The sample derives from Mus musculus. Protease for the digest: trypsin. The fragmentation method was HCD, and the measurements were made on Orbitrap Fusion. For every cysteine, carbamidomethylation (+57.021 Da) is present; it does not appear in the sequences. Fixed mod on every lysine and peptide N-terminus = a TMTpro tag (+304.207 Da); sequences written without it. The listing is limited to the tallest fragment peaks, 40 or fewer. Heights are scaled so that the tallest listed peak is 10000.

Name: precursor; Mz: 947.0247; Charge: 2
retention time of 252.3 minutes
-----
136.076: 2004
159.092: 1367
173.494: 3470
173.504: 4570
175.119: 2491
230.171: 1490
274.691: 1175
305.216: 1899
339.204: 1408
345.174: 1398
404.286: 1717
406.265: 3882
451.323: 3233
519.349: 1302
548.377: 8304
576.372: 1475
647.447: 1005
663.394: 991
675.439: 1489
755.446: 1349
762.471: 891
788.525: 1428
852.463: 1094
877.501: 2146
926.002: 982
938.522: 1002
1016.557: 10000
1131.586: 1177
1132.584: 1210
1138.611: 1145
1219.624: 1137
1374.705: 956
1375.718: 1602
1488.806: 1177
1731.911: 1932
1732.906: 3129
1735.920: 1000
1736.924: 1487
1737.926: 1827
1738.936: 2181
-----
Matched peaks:
175.12	y1 +R
755.45	y6
1016.56	y8 +FN
1131.59	y9 +N[Deamidated]
1374.71	y12 +GVS
406.27	b1 +T
519.35	b2 +I
576.37	b3 +G
675.44	b4 +V
762.47	b5 +S
877.50	b6 +N[Deamidated]
1138.61	b8 +FN
852.46	y7-NH3
548.38	a3
647.45	a4
938.52	precursor-NH3++
339.20	internal-PLQ
305.22	intact tag
1132.58	y9 isotope
1375.72	y12 isotope
Top candidate: TIGVSN[Deamidated]FNPLQIER [99%]
Modifications: deamidation on N6 | Elemental formula: C78[13C]7H138N20[15N]2O26 | Intensity explained: 55% | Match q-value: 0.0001 | Protein match: Aldo-keto reductase family 1 member B1 (Akr1b1, P45376) | Location: 156-169 | Precursor neutral mass: 1892.035 Da